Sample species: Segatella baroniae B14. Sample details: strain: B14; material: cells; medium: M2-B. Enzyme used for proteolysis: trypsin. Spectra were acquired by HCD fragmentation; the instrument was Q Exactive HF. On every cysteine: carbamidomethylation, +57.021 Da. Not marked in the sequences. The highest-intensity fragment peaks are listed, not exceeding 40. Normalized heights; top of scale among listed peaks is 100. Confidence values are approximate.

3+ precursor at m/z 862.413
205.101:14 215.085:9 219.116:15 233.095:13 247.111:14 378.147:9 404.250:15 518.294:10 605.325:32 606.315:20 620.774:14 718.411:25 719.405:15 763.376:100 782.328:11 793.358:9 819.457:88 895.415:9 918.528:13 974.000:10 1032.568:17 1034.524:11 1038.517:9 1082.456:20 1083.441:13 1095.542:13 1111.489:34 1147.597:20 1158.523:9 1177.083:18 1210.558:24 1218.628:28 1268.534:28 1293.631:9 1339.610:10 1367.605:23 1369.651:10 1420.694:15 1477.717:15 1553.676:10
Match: MTYNEADRTWVADNVTLSNGSIK
Certainty: 0.99
Elemental formula: C110H173N31O39S | Bond coverage: 15 of 22 | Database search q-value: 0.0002 | Species: Segatella baroniae | Order not fixed by the main ion series: M1-T2, A6-T9, G20-K23
Assigned peaks:
404.250 y(4)
518.294 y(5)
605.325 y(6)
718.411 y(7)
819.457 y(8)
918.528 y(9)
1032.568 y(10)
1147.597 y(11)
1218.628 y(12)
974.000 y(18)++
1038.517 y(19)++
1095.542 y(20)++
1177.083 y(21)++
233.095 b(2)
1082.456 b(9)
1268.534 b(10)
1367.605 b(11)
1553.676 b(13)
215.085 b(2)-H2O
378.147 b(3)-H2O
1111.489 b(20)-NH3++
205.101 a(2)
1339.610 a(11)